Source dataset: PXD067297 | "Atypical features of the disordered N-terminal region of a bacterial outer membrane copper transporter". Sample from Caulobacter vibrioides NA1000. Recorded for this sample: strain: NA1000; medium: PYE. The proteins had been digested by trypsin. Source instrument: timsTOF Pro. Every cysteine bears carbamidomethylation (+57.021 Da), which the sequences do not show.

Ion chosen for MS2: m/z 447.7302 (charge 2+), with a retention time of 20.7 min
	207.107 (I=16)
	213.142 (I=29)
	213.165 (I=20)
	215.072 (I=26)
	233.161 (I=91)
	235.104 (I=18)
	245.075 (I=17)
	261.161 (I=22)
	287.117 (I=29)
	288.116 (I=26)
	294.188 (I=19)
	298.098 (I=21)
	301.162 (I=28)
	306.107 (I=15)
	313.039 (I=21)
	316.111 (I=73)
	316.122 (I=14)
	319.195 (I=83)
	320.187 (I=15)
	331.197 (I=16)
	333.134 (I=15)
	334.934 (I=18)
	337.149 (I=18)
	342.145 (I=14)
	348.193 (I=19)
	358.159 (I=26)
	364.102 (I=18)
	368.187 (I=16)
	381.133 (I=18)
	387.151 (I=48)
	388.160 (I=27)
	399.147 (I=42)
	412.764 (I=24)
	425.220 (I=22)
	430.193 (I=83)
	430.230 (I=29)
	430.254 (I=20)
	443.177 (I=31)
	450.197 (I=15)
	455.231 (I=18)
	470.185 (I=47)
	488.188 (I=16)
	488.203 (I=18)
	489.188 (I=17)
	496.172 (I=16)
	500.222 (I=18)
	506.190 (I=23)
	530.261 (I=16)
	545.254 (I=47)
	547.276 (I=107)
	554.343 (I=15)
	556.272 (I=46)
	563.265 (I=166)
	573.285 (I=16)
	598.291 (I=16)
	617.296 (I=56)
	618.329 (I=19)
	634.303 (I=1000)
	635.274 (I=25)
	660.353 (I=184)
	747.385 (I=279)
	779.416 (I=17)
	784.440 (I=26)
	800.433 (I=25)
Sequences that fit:
  FLADEATK, strong
Mods: none | Chemical formula: C40H63N9O14 | Theoretical neutral mass: 893.4494 Da | Error: -4.0 ppm | Intensity explained: 56% | Cleavages seen: 4 of 7 | Neutral mass: 893.446 Da | Termini: one end was not made by the enzyme
Assignments:
- 634.303: y6+
- 747.385: y7+
- 563.265: y5+
- 233.161: a2+
- 319.195: y3+
- 316.111: internal-ADE
- 387.151: internal-ADEA
- 545.254: y5-H2O+
- 430.230: y4-H2O+
- 261.161: b2+
- 245.075: internal-DE